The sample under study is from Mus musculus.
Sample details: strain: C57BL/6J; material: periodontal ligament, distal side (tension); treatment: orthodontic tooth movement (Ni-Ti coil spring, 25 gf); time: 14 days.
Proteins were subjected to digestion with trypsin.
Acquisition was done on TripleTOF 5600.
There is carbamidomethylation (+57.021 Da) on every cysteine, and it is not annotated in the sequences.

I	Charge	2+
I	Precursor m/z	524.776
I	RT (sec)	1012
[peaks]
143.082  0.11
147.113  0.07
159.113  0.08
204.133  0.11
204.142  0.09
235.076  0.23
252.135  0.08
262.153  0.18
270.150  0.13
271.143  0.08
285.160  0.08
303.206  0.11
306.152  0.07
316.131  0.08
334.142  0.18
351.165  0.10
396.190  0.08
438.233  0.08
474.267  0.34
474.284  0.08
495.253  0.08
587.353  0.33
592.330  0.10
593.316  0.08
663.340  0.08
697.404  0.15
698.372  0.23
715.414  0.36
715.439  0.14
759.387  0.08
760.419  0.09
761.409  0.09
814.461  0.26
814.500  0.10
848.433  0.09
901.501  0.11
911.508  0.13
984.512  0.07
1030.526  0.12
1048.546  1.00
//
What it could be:
  M(+15.99)SVQLGNVGK	firm
Modified residues: oxidation on M1 | Calculated mass: 1047.5383 Da | Matched intensity: 54% | Cleavages seen: 8 of 9 | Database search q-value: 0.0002 | Observed mass: 1047.537 Da | Residues the ladder does not order: G6-N7
Fragment annotation: 147.113 = y1, 204.133 = y2, 235.076 = b2, 271.143 = GNV internal, 303.206 = y3, 306.152 = a3, 316.131 = b3-H2O, 334.142 = b3, 474.267 = y5, 587.353 = y6, 698.372 = y7-NH3, 715.414 = y7, 901.501 = y9, 1048.546 = parent